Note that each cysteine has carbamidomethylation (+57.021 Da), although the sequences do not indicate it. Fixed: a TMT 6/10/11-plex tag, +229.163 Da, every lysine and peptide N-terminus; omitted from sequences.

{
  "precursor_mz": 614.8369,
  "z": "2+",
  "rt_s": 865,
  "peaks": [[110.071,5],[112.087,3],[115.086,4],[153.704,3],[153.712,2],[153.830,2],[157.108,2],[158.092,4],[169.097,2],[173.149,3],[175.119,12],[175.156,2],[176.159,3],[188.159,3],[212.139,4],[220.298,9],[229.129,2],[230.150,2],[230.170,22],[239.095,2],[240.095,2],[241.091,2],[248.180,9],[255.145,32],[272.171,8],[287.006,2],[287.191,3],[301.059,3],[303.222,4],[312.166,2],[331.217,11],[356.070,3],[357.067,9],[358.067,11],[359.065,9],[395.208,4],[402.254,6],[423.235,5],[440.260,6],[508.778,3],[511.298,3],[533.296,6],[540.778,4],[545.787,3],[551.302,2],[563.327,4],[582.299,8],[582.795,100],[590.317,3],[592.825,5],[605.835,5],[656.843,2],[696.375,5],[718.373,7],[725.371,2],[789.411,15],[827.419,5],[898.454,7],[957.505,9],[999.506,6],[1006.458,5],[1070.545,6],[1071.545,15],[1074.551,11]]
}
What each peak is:
175.119 y1
272.171 y2
440.260 y4
511.298 y5
696.375 y7
827.419 y8
898.454 y9
331.217 b1
402.254 b2
533.296 b3
590.317 b4
718.373 b5
789.411 b6
957.505 b8
157.108 y1-H2O
158.092 y1-NH3
255.145 y2-NH3
423.235 y4-NH3
303.222 a1
605.835 prec-H2O^2
112.087 immonium R-NH3
230.170 whole tag
Proposed sequence: TAMGQAPAPR [0.99]
PTMs: only the fixed ones
Elemental formula: C49[13C]4H90N15[15N]O15S
Mass error: -0.4 ppm
Neutral mass: 1227.659 Da
Order taken from the database: P7-A8

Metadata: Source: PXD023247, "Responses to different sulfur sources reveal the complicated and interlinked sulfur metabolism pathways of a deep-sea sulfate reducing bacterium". Organism of origin: Oceanidesulfovibrio marinus. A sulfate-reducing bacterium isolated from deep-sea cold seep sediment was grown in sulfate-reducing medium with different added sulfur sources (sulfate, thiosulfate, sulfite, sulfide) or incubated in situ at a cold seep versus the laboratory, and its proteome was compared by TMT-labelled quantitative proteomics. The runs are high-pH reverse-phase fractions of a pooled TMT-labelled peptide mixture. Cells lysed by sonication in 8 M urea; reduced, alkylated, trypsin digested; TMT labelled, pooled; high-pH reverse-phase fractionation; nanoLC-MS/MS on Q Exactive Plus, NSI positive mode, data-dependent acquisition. Experimental condition: run type: fraction series; strain: CS1; material: cells. Proteolytic enzyme: trypsin. The spectra come from Q Exactive Plus, and fragmentation was by HCD.